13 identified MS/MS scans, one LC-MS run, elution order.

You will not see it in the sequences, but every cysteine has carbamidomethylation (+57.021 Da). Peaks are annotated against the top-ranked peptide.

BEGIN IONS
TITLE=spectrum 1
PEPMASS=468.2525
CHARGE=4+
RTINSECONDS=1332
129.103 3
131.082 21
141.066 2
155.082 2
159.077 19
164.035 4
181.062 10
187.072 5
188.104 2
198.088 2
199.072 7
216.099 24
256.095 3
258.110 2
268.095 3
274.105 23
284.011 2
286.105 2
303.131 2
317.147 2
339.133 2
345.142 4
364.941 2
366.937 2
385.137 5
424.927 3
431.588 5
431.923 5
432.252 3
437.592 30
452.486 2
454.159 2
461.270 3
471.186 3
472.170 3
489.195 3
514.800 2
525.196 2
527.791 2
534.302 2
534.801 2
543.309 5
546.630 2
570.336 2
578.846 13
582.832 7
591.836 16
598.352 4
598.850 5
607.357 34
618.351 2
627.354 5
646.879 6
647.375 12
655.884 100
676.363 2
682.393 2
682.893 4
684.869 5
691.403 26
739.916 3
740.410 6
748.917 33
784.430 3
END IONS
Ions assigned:
y9(2+) 578.846
y10(2+) 607.357
y11(2+) 655.884
y11(3+) 437.592
y12(2+) 691.403
y12(3+) 461.270
y13(2+) 748.917
y14(2+) 784.430
b2 216.099
b3 303.131
b5 489.195
y1-18 129.103
y9-17(2+) 570.336
y10-18(2+) 598.352
y10-17(2+) 598.850
y11-18(2+) 646.879
y11-17(2+) 647.375
y12-18(2+) 682.393
y12-17(2+) 682.893
y13-18(2+) 739.916
y13-17(2+) 740.410
b2-18 198.088
b2-17 199.072
b3-17 286.105
b5-18 471.186
b5-17 472.170
a2 188.104
int(SA-28) 131.082
int(SA-18) 141.066
int(PG) 155.082
int(SA) 159.077
int(AD) 187.072
int(SAD-18) 256.095
int(ADA) 258.110
int(SAD) 274.105
int(SADA) 345.142
Rank 1: SQSADAPGPTERERLKK
Probability correct: 90%
Calculated monoisotopic mass: 1868.9704 Da | Mass error: +5.6 ppm | Cleavages seen: 7 of 16 | From protein: Homer protein homolog 3 (HOMER3, Q9NSC5) | Residues: 157-173

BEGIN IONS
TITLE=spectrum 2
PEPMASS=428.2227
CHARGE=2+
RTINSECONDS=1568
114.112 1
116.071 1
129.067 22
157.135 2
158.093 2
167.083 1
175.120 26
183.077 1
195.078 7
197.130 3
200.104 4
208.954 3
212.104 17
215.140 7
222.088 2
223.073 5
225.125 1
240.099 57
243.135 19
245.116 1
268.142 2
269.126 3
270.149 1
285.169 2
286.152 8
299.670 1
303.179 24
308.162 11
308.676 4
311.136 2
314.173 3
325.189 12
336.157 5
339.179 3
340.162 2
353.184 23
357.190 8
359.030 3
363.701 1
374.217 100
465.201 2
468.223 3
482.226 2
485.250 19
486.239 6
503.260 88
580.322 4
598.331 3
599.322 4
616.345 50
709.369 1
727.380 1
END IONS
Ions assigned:
y1 175.120
y2 303.179
y3 374.217
y4 503.260
y5 616.345
y5(2+) 308.676
b2 240.099
b3 353.184
b4 482.226
y1-17 158.093
y2-18 285.169
y2-17 286.152
y3-17 357.190
y4-18 485.250
y5-18 598.331
y5-17 599.322
y5-18(2+) 299.670
y6-17 727.380
y6-18(2+) 363.701
b2-18 222.088
b2-17 223.073
b3-17 336.157
b4-17 465.201
a2 212.104
a3 325.189
int(AQ) 200.104
int(LE-28) 215.140
int(LE-18) 225.125
int(LE) 243.135
int(LEA) 314.173
Rank 1: (-17.03)-QQLEAQR
Probability correct: 99%
Calculated monoisotopic mass: 854.4246 Da | Mass error: +7.3 ppm | Cleavages seen: 5 of 6 | From protein: Homer protein homolog 3 (HOMER3, Q9NSC5) | Residues: 215-221

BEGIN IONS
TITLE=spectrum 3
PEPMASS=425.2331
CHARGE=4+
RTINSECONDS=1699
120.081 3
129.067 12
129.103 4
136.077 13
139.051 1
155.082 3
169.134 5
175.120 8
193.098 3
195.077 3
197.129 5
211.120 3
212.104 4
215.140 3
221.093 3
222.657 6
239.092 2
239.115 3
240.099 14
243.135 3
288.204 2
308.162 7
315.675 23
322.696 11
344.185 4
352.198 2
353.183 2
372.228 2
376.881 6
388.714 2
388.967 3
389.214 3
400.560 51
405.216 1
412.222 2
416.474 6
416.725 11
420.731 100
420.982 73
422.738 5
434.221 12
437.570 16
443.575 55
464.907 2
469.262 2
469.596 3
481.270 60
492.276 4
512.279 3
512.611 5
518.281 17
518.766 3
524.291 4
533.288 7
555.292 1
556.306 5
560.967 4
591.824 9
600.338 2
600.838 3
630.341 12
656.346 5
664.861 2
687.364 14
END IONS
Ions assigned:
y1 175.120
y2 288.204
y3(2+) 222.657
y5(2+) 322.696
y7(2+) 422.738
y9(3+) 376.881
y10(2+) 600.338
y10(3+) 400.560
y11(2+) 664.861
y11(3+) 443.575
y12(3+) 481.270
y8-17(2+) 492.276
y9-17(2+) 556.306
y10-17(2+) 591.824
y11-17(2+) 656.346
b2-18 239.115
b2-17 240.099
b3-18 352.198
b3-17 353.183
b9-18(2+) 518.766
precursor-18(4+) 420.731
precursor-17(4+) 420.982
int(LE-28) 215.140
int(LE) 243.135
Rank 1: QQLEAQRAEAERLR
Probability correct: 99%
Calculated monoisotopic mass: 1696.8969 Da | Mass error: +3.8 ppm | Cleavages seen: 9 of 13 | From protein: Homer protein homolog 3 (HOMER3, Q9NSC5) | Residues: 215-228
Likely co-fragmented peptide: YGPVMQR (2+), giving b2 221.093, y3 434.221, y4 533.288, y5 630.341, y6 687.364

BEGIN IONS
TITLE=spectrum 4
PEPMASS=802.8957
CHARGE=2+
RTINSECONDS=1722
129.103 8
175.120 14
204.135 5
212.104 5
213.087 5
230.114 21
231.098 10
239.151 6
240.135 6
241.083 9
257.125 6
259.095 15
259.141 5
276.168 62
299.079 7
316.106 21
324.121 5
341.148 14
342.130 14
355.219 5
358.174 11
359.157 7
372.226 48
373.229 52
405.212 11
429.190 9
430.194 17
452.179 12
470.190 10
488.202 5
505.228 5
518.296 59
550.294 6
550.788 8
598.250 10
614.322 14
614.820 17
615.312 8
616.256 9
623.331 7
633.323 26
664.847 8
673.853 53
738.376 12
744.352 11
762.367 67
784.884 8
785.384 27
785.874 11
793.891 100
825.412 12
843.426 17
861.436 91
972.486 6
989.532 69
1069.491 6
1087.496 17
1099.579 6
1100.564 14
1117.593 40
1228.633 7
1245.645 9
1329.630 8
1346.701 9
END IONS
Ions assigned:
y1 175.120
y2 276.168
y3 405.212
y4 518.296
y5 633.323
y6 762.367
y7 861.436
y8 989.532
y9 1117.593
y10 1245.645
y10(2+) 623.331
y11 1346.701
y11(2+) 673.853
y12(2+) 738.376
b2 259.095
b4 488.202
b5 616.256
b6 744.352
b7 843.426
b9 1087.496
b11 1329.630
y2-17 259.141
y5-18 615.312
y9-18 1099.579
y9-17 1100.564
y9-18(2+) 550.294
y9-17(2+) 550.788
y10-17 1228.633
y10-18(2+) 614.322
y10-17(2+) 614.820
y11-18(2+) 664.847
b2-18 241.083
b3-18 342.130
b4-18 470.190
b5-18 598.250
b7-18 825.412
b9-18 1069.491
a2 231.098
precursor-18(2+) 793.891
int(TQ-18) 212.104
int(TQ) 230.114
int(QQ) 257.125
int(ETQ-18) 341.148
int(TQQ) 358.174
int(ETQ) 359.157
Rank 1: EETQQKVQ(+0.98)DLETR
Probability correct: 99%
Calculated monoisotopic mass: 1603.7689 Da | Mass error: +4.9 ppm | Cleavages seen: 12 of 12 | From protein: Homer protein homolog 3 (HOMER3, Q9NSC5) | Residues: 291-303

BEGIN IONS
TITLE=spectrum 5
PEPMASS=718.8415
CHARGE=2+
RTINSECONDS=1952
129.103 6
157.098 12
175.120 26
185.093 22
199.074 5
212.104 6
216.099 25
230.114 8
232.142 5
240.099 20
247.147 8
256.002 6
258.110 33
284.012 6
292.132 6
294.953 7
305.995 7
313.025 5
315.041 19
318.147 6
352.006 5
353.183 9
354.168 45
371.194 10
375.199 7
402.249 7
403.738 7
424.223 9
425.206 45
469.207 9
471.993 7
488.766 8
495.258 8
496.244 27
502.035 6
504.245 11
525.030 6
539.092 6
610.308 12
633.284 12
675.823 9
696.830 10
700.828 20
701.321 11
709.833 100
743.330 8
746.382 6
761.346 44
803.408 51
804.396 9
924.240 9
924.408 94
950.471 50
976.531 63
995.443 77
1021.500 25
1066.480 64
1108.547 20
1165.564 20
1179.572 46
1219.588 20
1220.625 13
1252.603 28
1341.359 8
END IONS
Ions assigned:
y1 175.120
y3 375.199
y4 504.245
y5 633.284
y6 761.346
y7 924.408
y8 995.443
y9 1066.480
y10 1179.572
b2 258.110
b3 371.194
b7 804.396
y6-18 743.330
b2-18 240.099
b3-18 353.183
b3-17 354.168
b4-18 424.223
b4-17 425.206
b5-18 495.258
b5-17 496.244
a2 230.114
precursor-18(2+) 709.833
int(YQ) 292.132
Rank 1: QQ(+0.98)LAAYQEEAER
Probability correct: 98%
Calculated monoisotopic mass: 1435.6579 Da | Mass error: +7.3 ppm | Cleavages seen: 9 of 11 | From protein: Homer protein homolog 1 (HOMER1, Q86YM7) | Residues: 213-224

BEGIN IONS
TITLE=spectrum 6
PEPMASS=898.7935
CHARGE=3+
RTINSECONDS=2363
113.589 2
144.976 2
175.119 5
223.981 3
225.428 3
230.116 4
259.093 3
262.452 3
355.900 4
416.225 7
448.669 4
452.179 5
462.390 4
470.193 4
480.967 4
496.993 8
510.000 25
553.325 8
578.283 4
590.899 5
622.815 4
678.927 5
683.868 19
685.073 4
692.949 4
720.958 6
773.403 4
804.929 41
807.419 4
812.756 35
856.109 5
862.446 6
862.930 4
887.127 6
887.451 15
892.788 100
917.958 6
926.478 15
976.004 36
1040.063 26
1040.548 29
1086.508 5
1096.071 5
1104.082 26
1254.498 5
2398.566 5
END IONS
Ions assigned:
y1 175.119
y4 553.325
y11(2+) 683.868
y13(2+) 804.929
y14(2+) 862.446
y15(2+) 926.478
y16(2+) 976.004
y17(2+) 1040.063
y18(2+) 1104.082
y20(3+) 812.756
b2 259.093
b9 1086.508
y15-17(2+) 917.958
b4-18 470.193
precursor-18(3+) 892.788
int(TQ) 230.116
Rank 1: EETQQKVQDLETRNAELEHQLR
Probability correct: 90%
Calculated monoisotopic mass: 2693.3369 Da | Mass error: +8.1 ppm | Cleavages seen: 10 of 21 | From protein: Homer protein homolog 3 (HOMER3, Q9NSC5) | Residues: 291-312

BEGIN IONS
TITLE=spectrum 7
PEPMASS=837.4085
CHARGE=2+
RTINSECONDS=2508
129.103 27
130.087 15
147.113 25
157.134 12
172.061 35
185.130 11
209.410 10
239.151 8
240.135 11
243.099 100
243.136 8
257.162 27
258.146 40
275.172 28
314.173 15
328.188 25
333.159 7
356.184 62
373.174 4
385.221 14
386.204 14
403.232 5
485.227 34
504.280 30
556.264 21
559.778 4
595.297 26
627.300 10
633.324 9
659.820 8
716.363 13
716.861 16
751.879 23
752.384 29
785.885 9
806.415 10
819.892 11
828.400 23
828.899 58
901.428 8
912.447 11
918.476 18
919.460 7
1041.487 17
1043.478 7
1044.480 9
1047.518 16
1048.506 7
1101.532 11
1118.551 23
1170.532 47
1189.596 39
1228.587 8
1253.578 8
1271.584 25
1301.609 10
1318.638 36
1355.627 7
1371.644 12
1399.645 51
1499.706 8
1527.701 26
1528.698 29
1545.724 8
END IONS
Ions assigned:
y1 147.113
y2 275.172
y3 403.232
y4 504.280
y5 633.324
y7 918.476
y8 1047.518
y9 1118.551
y9(2+) 559.778
y10 1189.596
y10(2+) 595.297
y11 1318.638
y11(2+) 659.820
y12(2+) 716.363
y13(2+) 751.879
b1 172.061
b2 243.099
b3 356.184
b4 485.227
b5 556.264
b6 627.300
b8 912.447
b9 1041.487
b10 1170.532
b11 1271.584
b12 1399.645
b13 1527.701
y1-18 129.103
y1-17 130.087
y2-18 257.162
y2-17 258.146
y3-18 385.221
y3-17 386.204
y9-17 1101.532
y11-17 1301.609
b11-18 1253.578
a3 328.188
a12 1371.644
a13 1499.706
precursor-18(2+) 828.400
precursor-17(2+) 828.899
int(AL-28) 157.134
int(AL) 185.130
int(LE) 243.136
int(ALE) 314.173
y12(2+) iso1 716.861
y13(2+) iso1 752.384
b13 iso1 1528.698
Rank 1: (+42.01)-EALEAAEREETQQK
Probability correct: 99%
Calculated monoisotopic mass: 1672.7904 Da | Mass error: +7.2 ppm | Cleavages seen: 13 of 13 | From protein: Homer protein homolog 3 (HOMER3, Q9NSC5) | Residues: 283-296

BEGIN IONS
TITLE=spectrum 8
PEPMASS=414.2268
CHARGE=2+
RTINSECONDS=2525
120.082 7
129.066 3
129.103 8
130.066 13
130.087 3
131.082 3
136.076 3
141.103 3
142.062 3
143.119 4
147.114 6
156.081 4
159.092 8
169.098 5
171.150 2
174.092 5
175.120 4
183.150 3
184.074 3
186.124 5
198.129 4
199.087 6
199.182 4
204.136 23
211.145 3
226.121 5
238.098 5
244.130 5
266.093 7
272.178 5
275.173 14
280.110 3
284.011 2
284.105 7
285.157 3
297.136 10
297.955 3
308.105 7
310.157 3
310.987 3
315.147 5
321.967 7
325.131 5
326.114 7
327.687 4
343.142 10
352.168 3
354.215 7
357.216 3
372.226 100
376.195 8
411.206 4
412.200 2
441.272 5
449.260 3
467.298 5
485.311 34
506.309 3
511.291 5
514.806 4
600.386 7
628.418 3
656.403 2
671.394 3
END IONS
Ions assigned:
y1 147.114
y2 204.136
y3 275.173
y4 372.226
y5 485.311
y6 671.394
b2 343.142
y1-18 129.103
y1-17 130.087
y2-18 186.124
y4-18 354.215
y6-17(2+) 327.687
b2-18 325.131
b2-17 326.114
a1 129.066
a2 315.147
int(PA-28) 141.103
int(PA) 169.098
int(IP-28) 183.150
int(IP) 211.145
int(PAG) 226.121
imm(W) 159.092
Rank 1: (+42.01)-NWIPAGK
Probability correct: 99%
Calculated monoisotopic mass: 826.4337 Da | Mass error: +6.4 ppm | Cleavages seen: 6 of 6 | From protein: Homer protein homolog 3 (HOMER3, Q9NSC5) | Residues: 26-32

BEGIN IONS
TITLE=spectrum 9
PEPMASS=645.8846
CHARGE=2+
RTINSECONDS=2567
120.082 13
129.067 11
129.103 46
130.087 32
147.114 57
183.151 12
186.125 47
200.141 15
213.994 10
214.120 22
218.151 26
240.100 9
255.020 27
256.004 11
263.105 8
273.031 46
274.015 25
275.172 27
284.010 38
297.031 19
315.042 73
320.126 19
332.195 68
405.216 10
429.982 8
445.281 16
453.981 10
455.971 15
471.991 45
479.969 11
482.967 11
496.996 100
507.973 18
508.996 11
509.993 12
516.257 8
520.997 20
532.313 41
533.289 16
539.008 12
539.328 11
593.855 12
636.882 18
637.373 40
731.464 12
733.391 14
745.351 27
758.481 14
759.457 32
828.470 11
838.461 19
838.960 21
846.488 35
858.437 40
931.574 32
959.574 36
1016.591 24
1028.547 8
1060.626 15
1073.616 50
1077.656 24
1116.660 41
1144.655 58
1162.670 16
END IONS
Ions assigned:
y1 147.114
y2 218.151
y3 275.172
y4 332.195
y5 445.281
y6 532.313
y8 758.481
y10 1077.656
y10(2+) 539.328
b2 214.120
b4 533.289
b6 759.457
b7 846.488
b8 959.574
b9 1016.591
b10 1073.616
b11 1144.655
y1-18 129.103
y1-17 130.087
y2-18 200.141
y10-17 1060.626
b4-17 516.257
b7-18 828.470
a2 186.125
a6 731.464
a8 931.574
a11 1116.660
precursor-18(2+) 636.882
precursor-17(2+) 637.373
int(GA) 129.067
Rank 1: NVYRIISIGGAK
Probability correct: 99%
Calculated monoisotopic mass: 1289.7456 Da | Mass error: +7.0 ppm | Cleavages seen: 8 of 11 | From protein: Homer protein homolog 3 (HOMER3, Q9NSC5) | Residues: 46-57

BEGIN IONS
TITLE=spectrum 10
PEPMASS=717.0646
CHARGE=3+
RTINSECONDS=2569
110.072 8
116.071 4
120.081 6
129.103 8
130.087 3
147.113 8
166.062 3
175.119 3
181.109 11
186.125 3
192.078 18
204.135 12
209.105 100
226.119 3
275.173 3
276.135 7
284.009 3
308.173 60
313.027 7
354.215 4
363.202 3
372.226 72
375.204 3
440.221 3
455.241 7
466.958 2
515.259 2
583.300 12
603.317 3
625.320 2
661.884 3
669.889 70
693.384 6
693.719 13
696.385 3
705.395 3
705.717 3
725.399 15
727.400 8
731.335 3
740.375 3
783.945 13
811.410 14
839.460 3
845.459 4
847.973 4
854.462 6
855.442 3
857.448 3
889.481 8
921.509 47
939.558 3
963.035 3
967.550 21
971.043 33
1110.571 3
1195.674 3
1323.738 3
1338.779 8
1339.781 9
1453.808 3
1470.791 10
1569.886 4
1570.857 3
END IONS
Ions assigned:
y1 147.113
y2 204.135
y3 275.173
y4 372.226
y12 1338.779
y12(2+) 669.889
y13 1453.808
y13(2+) 727.400
y14(2+) 783.945
y15(2+) 847.973
y16(2+) 921.509
y17(2+) 971.043
y18(3+) 693.384
b2 209.105
b3 308.173
b4 455.241
b5 583.300
b6 696.385
b7 811.410
b15(2+) 889.481
y1-18 129.103
y1-17 130.087
y2-18 186.125
y4-18 354.215
y15-17(2+) 839.460
a2 181.109
int(PAG) 226.119
int(FQ) 276.135
int(VFQ) 375.204
imm(H) 110.072
imm(F) 120.081
y18(3+) iso1 693.719
y12 iso1 1339.781
Rank 1: AHVFQIDPATKRNWIPAGK
Probability correct: 99%
Calculated monoisotopic mass: 2148.1592 Da | Mass error: +5.9 ppm | Cleavages seen: 11 of 18 | From protein: Homer protein homolog 3 (HOMER3, Q9NSC5) | Residues: 14-32

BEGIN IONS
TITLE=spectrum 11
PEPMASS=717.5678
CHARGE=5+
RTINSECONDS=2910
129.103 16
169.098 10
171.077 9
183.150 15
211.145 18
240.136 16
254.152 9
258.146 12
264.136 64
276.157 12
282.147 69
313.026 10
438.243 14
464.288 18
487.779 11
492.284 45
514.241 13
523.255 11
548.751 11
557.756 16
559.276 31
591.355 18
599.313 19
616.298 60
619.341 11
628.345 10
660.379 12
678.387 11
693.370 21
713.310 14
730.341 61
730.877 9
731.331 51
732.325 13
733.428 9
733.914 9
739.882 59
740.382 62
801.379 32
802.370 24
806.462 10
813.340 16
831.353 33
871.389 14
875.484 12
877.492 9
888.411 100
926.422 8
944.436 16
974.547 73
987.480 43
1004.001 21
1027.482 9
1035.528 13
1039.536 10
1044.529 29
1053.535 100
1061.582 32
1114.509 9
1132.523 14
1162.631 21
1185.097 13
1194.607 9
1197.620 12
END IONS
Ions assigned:
y2 276.157
y5 559.276
y6 616.298
y7 730.341
y8 801.379
y9 888.411
y10 987.480
y12 1197.620
y12(2+) 599.313
y15(2+) 739.882
b2 258.146
b8 831.353
b9 944.436
b11 1132.523
b20(2+) 1004.001
b21(2+) 1053.535
y1-18 129.103
y7-17 713.310
y9-17 871.389
y15-18(2+) 730.877
b2-18 240.136
b8-18 813.340
b9-18 926.422
b10-18 1027.482
b10-18(2+) 514.241
b11-18 1114.509
b11-18(2+) 557.756
b21-18(2+) 1044.529
b24-18(2+) 1185.097
int(PA) 169.098
int(PL-28) 183.150
int(PL) 211.145
int(PPS-18) 264.136
int(PPS) 282.147
int(PPSPL) 492.284
int(PPSPLV) 591.355
y15(2+) iso1 740.382
Rank 1: EKSQDGGELTSPALGLASHQVPPSPLVSANGPGEEK
Probability correct: 90%
Calculated monoisotopic mass: 3582.7802 Da | Mass error: +6.3 ppm | Cleavages seen: 14 of 35 | From protein: Homer protein homolog 3 (HOMER3, Q9NSC5) | Residues: 118-153

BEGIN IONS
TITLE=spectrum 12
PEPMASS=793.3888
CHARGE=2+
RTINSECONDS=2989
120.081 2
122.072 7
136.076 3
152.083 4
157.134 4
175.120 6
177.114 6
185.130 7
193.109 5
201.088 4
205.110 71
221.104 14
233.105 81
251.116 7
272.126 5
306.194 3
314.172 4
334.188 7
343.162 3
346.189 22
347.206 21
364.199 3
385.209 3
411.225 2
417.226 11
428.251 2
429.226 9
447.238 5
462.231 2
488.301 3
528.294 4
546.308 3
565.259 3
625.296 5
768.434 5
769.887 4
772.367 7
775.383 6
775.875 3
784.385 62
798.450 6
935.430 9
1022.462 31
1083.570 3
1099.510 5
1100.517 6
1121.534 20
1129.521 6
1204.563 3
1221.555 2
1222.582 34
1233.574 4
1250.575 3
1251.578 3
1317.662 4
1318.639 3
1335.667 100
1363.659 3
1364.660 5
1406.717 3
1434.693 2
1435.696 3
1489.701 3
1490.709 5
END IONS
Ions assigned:
y1 175.120
y3 347.206
y4 462.231
y5 625.296
y6 772.367
y7 935.430
y8 1022.462
y9 1121.534
y10 1222.582
y11 1335.667
b2 251.116
b3 364.199
y10-18 1204.563
y11-18 1317.662
y11-17 1318.639
b2-18 233.105
b3-18 346.189
b4-18 447.238
b5-18 546.308
b10-18 1221.555
a1 152.083
precursor-18(2+) 784.385
int(AL-28) 157.134
int(AL) 185.130
imm(F) 120.081
imm(Y) 136.076
Rank 1: (+42.01)-HALTVSYFYDATR
Probability correct: 99%
Calculated monoisotopic mass: 1584.7573 Da | Mass error: +3.6 ppm | Cleavages seen: 10 of 12 | From protein: Homer protein homolog 3 (HOMER3, Q9NSC5) | Residues: 33-45

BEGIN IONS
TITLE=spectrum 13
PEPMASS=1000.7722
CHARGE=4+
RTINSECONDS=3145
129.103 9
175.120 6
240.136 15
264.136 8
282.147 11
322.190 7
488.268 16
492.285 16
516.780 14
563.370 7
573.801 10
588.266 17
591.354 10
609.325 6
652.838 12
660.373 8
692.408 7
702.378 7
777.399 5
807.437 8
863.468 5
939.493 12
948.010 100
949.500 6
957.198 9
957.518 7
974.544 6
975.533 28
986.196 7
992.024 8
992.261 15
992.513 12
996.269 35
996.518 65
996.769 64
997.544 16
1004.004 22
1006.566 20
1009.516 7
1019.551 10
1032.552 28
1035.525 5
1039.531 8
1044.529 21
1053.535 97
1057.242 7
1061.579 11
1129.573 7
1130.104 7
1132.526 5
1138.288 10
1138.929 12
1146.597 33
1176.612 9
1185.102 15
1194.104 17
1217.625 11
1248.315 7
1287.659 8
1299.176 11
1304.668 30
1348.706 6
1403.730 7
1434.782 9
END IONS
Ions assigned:
y1 175.120
y2 322.190
y4 563.370
y5 692.408
y8 975.533
y8(2+) 488.268
y9 1032.552
y9(2+) 516.780
y10 1146.597
y10(2+) 573.801
y11 1217.625
y11(2+) 609.325
y12 1304.668
y12(2+) 652.838
y13 1403.730
y13(2+) 702.378
y15(2+) 807.437
y18(2+) 948.010
y19(2+) 997.544
y20(2+) 1061.579
y21(2+) 1130.104
y28(2+) 1434.782
y30(3+) 1019.551
y31(3+) 1057.242
y35(3+) 1176.612
y37(3+) 1248.315
b5 588.266
b11 1132.526
b20(2+) 1004.004
b21(2+) 1053.535
b24(2+) 1194.104
b26(2+) 1299.176
b27(2+) 1348.706
y8-18 957.518
y10-17 1129.573
y18-17(2+) 939.493
b2-18 240.136
b21-18(2+) 1044.529
b24-18(2+) 1185.102
precursor-18(4+) 996.269
precursor-17(4+) 996.518
int(PPS-18) 264.136
int(PPS) 282.147
int(PPSPL) 492.285
int(PPSPLV) 591.354
precursor-17(4+) iso1 996.769
Rank 1: EKSQDGGELTSPALGLASHQVPPSPLVSANGPGEEKLFR
Probability correct: 99%
Calculated monoisotopic mass: 3999.0338 Da | Mass error: +6.5 ppm | Cleavages seen: 21 of 38 | From protein: Homer protein homolog 3 (HOMER3, Q9NSC5) | Residues: 118-156

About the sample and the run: The sample derives from Homo sapiens. For digestion, trypsin was used. Which fragmentation method? HCD.